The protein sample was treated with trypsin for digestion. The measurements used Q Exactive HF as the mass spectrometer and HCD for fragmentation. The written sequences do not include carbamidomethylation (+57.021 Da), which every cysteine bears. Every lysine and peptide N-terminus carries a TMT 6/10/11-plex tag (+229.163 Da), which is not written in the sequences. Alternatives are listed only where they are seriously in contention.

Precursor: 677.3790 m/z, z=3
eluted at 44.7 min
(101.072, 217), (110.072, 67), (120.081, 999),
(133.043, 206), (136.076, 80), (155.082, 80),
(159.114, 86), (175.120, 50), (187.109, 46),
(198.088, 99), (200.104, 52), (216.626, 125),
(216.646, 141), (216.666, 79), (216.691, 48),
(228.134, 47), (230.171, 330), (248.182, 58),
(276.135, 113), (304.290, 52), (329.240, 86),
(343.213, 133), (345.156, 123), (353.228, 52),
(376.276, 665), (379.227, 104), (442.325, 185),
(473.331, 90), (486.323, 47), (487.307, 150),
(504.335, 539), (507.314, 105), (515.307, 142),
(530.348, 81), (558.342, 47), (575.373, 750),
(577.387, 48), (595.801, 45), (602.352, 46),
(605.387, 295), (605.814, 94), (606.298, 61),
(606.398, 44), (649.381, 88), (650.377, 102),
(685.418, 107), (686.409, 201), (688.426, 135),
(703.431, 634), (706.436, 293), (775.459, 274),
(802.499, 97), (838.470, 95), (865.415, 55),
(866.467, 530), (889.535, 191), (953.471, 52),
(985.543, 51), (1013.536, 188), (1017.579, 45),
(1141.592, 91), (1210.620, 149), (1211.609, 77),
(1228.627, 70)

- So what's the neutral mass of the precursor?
  Taking the proton mass 1.00728 off the m/z and then multiplying by 3 gives 2029.115 Da.

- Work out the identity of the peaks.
  376.276 is y1+ +K, 504.335 is y2+ +Q, 575.373 is y3+ +A, 703.431 is y4+ +Q, 802.499 is y5+ +V, 889.535 is y6+ +S, 329.240 is b1+ +V, 442.325 is b2+ +L, 605.387 is b3+ +Y, 706.436 is b4+ +T, 866.467 is b5+ +C, 1013.536 is b6+ +F, 1141.592 is b7+ +Q, 1228.627 is b8+ +S, 486.323 is y2-H2O+, 487.307 is y2-NH3+, 558.342 is y3-NH3+, 685.418 is y4-H2O+, 686.409 is y4-NH3+, 688.426 is b4-H2O+, 1210.620 is b8-H2O+, 1211.609 is b8-NH3+, 577.387 is a3+, 838.470 is a5+, 985.543 is a6+, 159.114 is internal SV-CO, 187.109 is internal SV, 200.104 is internal QA, 228.134 is internal VQ, 276.135 is internal FQ, 101.072 is immonium Q, 120.081 is immonium F, 133.043 is immonium C(cam), 136.076 is immonium Y, 230.171 is whole tag

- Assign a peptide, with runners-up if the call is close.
  * VLYTCFQSVQAQK (prob. 99%)

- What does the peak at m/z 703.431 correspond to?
  That peak, m/z 703.431, is y4+: the last 4 residues (QAQK), charge 1+.

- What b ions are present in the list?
  b1, b2, b3, b4, b5, b6, b7 and b8.

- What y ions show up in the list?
  y1, y2, y3, y4, y5 and y6.

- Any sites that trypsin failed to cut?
  There are none.